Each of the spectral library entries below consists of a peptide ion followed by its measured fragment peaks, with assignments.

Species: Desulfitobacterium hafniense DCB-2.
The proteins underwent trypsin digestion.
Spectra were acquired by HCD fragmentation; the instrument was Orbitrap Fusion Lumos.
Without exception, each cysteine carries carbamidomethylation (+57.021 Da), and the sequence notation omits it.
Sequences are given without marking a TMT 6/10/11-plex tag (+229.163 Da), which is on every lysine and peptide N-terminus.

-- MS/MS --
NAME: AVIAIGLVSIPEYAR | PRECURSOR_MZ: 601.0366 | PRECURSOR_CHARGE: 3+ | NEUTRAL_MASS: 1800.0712
| m/z | I(rel) | label |
| :-: | :-: | :-: |
| 120.082 | 63 |  |
| 136.077 | 7 | immonium Y |
| 143.119 | 12 | int. IG-CO |
| 158.094 | 6 | y1-NH3 |
| 169.135 | 14 |  |
| 171.114 | 8 | int. IG |
| 173.072 | 6 |  |
| 173.130 | 8 |  |
| 175.120 | 24 | y1 |
| 178.248 | 8 |  |
| 178.254 | 50 |  |
| 197.130 | 10 |  |
| 199.109 | 15 | int. PE-CO |
| 227.104 | 21 | int. PE |
| 230.172 | 34 | tag ion |
| 301.210 | 13 | b1 |
| 318.163 | 11 | y5++ |
| 331.221 | 11 |  |
| 335.174 | 12 |  |
| 343.257 | 7 |  |
| 353.185 | 6 |  |
| 360.159 | 9 |  |
| 372.284 | 6 | a2 |
| 376.279 | 27 |  |
| 390.169 | 14 | int. PEY |
| 392.197 | 6 | y3-NH3 |
| 400.279 | 35 | b2 |
| 409.222 | 15 | y3 |
| 459.280 | 25 |  |
| 472.356 | 10 |  |
| 473.332 | 8 |  |
| 475.348 | 25 |  |
| 476.385 | 8 |  |
| 483.345 | 6 |  |
| 484.329 | 14 |  |
| 500.352 | 22 |  |
| 513.365 | 41 | b3 |
| 538.265 | 9 | y4 |
| 556.334 | 7 |  |
| 556.406 | 6 | a4 |
| 557.374 | 6 |  |
| 573.404 | 8 |  |
| 574.417 | 8 |  |
| 584.402 | 89 | b4 |
| 618.294 | 6 | y5-NH3 |
| 635.320 | 89 | y5 |
| 655.403 | 12 |  |
| 671.471 | 24 |  |
| 672.474 | 25 |  |
| 697.487 | 24 | b5 |
| 726.441 | 8 |  |
| 748.405 | 10 | y6 |
| 754.508 | 100 | b6 |
| 818.431 | 28 |  |
| 819.435 | 38 |  |
| 835.437 | 56 | y7 |
| 839.600 | 6 | a7 |
| 867.593 | 19 | b7 |
| 934.505 | 22 | y8 |
| 938.510 | 8 |  |
| 965.501 | 12 |  |
| 966.502 | 17 |  |
| 1036.684 | 11 |  |
| 1104.613 | 6 | y10 |
Estimated confidence: very strong, 99%

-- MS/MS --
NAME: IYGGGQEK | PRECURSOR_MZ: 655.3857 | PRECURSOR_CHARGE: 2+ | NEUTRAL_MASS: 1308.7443
| m/z | I(rel) | label |
| :-: | :-: | :-: |
| 136.077 | 3 | immonium Y |
| 173.151 | 3 |  |
| 175.158 | 2 |  |
| 176.161 | 5 |  |
| 176.167 | 1 |  |
| 178.251 | 1 |  |
| 186.155 | 3 |  |
| 188.161 | 7 |  |
| 188.168 | 1 |  |
| 229.169 | 2 |  |
| 229.188 | 2 |  |
| 230.172 | 100 | tag ion |
| 230.179 | 5 |  |
| 300.133 | 1 | int. GGGQ |
| 313.247 | 1 |  |
| 315.262 | 31 | a1 |
| 342.274 | 2 |  |
| 343.258 | 32 | b1 |
| 352.165 | 2 |  |
| 376.280 | 20 | y1 |
| 463.198 | 1 |  |
| 478.328 | 4 | a2 |
| 487.313 | 1 | y2-H2O |
| 505.324 | 11 | y2 |
| 506.323 | 14 | b2 |
| 563.345 | 7 | b3 |
| 592.372 | 1 | a4 |
| 616.357 | 2 | y3-NH3 |
| 620.367 | 6 | b4 |
| 633.384 | 4 | y3 |
| 646.322 | 2 |  |
| 646.381 | 2 | precursor-H2O++ |
| 646.875 | 2 | precursor-NH3++ |
| 647.321 | 2 |  |
| 649.394 | 2 | a5 |
| 650.329 | 1 |  |
| 677.389 | 6 | b5 |
| 690.406 | 7 | y4 |
| 694.416 | 3 |  |
| 738.349 | 2 |  |
| 747.428 | 11 | y5 |
| 777.454 | 5 |  |
| 804.450 | 28 | y6 |
| 809.387 | 4 |  |
| 810.386 | 4 |  |
| 813.394 | 2 |  |
| 906.498 | 5 | a7 |
| 934.493 | 10 | b7 |
| 949.504 | 2 | y7-H2O |
| 950.490 | 3 | y7-NH3 |
| 951.518 | 2 |  |
| 952.504 | 9 |  |
| 967.515 | 52 | y7 |
| 993.510 | 2 |  |
| 995.507 | 1 |  |
| 1001.524 | 1 |  |
| 1080.600 | 14 |  |
| 1122.611 | 2 |  |
| 1133.628 | 2 |  |
| 1134.617 | 6 |  |
| 1137.625 | 2 |  |
| 1151.639 | 38 |  |
| 1152.637 | 43 |  |
| 1155.645 | 21 |  |
Estimated confidence: very strong, 99%